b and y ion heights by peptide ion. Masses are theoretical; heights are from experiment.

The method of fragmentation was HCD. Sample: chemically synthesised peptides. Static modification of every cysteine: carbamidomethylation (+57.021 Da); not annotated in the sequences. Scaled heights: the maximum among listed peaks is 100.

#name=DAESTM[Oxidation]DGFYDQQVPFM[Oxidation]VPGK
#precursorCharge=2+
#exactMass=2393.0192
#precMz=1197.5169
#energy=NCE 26
# m/z RelativeIntensity label
204.134 2 y2
301.187 76 y3
316.114 1 b3
400.255 14 y4
547.291 5 y5
651.229 2 b6
694.359 1 y6
766.256 4 b7
791.412 100 y7
823.277 2 b8
890.480 8 y8
970.346 6 b9
1018.539 2 y9
1133.409 2 b10
1146.598 1 y10
1261.625 5 y11
1424.688 4 y12
1603.622 5 b14

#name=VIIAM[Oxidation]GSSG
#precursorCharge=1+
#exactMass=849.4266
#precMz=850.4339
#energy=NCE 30
# m/z RelativeIntensity label
163.071 5 y2
213.160 100 b2
250.103 6 y3
307.125 9 y4
326.244 64 b3
397.281 76 b4
454.160 79 y5
525.197 80 y6
544.316 29 b5
601.338 17 b6
638.281 34 y7
688.370 12 b7

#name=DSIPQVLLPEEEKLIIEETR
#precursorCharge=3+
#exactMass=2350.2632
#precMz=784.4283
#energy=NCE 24
# m/z RelativeIntensity label
203.066 4 b2
276.167 4 y2
316.150 4 b3
647.336 4 y5
743.393 22 y12++
760.420 2 y6
799.935 13 y13++
856.477 24 y14++
906.012 22 y15++
970.041 7 y16++
1018.567 100 y17++
1485.780 7 y12

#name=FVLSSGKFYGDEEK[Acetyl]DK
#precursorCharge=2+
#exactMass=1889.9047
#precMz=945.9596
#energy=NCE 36
# m/z RelativeIntensity label
147.113 15 y1
247.144 100 b2
262.140 24 y2
360.228 8 b3
432.245 37 y3
561.288 17 y4
690.330 23 y5
805.357 12 y6
822.891 7 y14++
862.379 45 y7
866.477 7 b8
1025.442 43 y8
1172.511 37 y9
1300.606 5 y10
1357.627 19 y11
1444.659 5 y12
1531.691 17 y13